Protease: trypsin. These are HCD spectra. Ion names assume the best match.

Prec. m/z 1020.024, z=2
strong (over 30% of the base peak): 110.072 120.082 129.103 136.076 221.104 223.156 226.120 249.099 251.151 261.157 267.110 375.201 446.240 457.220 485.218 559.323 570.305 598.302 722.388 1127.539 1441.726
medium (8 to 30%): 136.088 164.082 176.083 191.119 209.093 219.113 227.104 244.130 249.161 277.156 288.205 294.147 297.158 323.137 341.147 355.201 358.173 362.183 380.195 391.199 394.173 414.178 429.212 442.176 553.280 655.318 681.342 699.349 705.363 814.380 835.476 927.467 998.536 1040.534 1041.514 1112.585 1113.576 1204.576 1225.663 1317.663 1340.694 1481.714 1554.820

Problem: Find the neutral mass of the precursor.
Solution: The expression (m/z − 1.00728) × 2 evaluates to 2038.033 Da.

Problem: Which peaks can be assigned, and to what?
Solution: 261.157 is y2 +NK, 375.201 is y3 +N, 446.240 is y4 +A, 559.323 is y5 +L, 722.388 is y6 +Y, 835.476 is y7 +L, 998.536 is y8 +Y, 1112.585 is y9 +N, 1225.663 is y10 +L, 1340.694 is y11 +N(deam), 1441.726 is y12 +T, 1554.820 is y13 +L, 219.113 is b2 +AF, 485.218 is b4 +EH, 598.302 is b5 +L, 699.349 is b6 +T, 814.380 is b7 +N(deam), 927.467 is b8 +L, 1041.514 is b9 +N, 1204.576 is b10 +Y, 1317.663 is b11 +L, 129.103 is y1-H2O, 244.130 is y2-NH3, 358.173 is y3-NH3, 429.212 is y4-NH3, 705.363 is y6-NH3, 681.342 is b6-H2O, 191.119 is a2, 457.220 is a4, 570.305 is a5, 223.156 is int. HL-CO, 249.099 is int. EH-H2O, 249.161 is int. YL-CO, 251.151 is int. HL, 267.110 is int. EH, 277.156 is int. YL, 362.183 is int. EHL-H2O, 380.195 is int. EHL, 391.199 is int. LNY, 414.178 is int. FEH, 110.072 is Imm-H, 120.082 is Imm-F, 136.076 is Imm-Y

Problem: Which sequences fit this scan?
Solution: AFEHLTN(deam)LNYLYLANNK, probability 99%

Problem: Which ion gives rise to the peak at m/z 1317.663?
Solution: The ion b11 gives the peak at m/z 1317.663; it corresponds to the first 11 residues (AFEHLTNLNYL), charge 1+.

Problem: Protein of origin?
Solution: Podocan (PODN, Q7Z5L7), residues 141 to 157.

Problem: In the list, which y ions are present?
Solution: y2, y3, y4, y5, y6, y7, y8, y9, y10, y11, y12 and y13.